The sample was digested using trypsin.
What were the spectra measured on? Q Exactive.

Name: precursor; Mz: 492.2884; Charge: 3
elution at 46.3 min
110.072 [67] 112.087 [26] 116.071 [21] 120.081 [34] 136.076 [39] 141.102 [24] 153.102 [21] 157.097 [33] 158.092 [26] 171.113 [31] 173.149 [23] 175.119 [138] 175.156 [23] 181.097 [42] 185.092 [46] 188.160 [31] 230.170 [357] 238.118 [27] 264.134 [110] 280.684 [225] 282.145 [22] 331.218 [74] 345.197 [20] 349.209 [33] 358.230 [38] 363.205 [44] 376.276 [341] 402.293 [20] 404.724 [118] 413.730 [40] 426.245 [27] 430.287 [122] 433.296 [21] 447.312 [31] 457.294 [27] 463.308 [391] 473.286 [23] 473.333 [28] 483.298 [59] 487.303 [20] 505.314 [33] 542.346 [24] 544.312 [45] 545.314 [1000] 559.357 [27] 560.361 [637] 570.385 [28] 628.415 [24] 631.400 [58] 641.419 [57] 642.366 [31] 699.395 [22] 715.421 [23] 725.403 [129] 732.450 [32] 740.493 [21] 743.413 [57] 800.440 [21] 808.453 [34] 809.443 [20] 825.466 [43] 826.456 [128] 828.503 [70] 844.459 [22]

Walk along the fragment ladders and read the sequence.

Charge 3+ and m/z 492.2884 put the neutral mass of the precursor at 1473.843 Da.

With water plus a proton (19.018) as the starting point, the y ladder from the C-terminus reads:
y1 376.276: +357.258 = K(+229.16)
y2 463.308: +87.032 = S
y3 560.361: +97.053 = P
y4 631.400: +71.039 = A
y5 732.450: +101.050 = T
Beyond the last y ion, up to the whole peptide (MH+): 742.40 = a gap, left open

b series from the N-terminal end, starting value H+ (1.007):
b1 331.218: +330.211 = T with the terminal +229.16
b2 430.287: +99.069 = V
b3 545.314: +115.027 = D
b4 642.366: +97.052 = P
b5 743.413: +101.047 = T
b6 844.459: +101.046 = T

Calculated mass 1473.844 Da; matched peptide (tmt)-TVDPTTAPSK(tmt).

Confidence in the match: 99%
Fragment ions:
mz,ion
157.097,int. PS-28
185.092,int. PS
230.170,whole tag
280.684,y3(2+)
331.218,b1
376.276,y1
402.293,a2
430.287,b2
463.308,y2
542.346,y3-18
545.314,b3
560.361,y3
631.400,y4
642.366,b4
715.421,y5-17
725.403,b5-18
732.450,y5
743.413,b5
826.456,b6-18
844.459,b6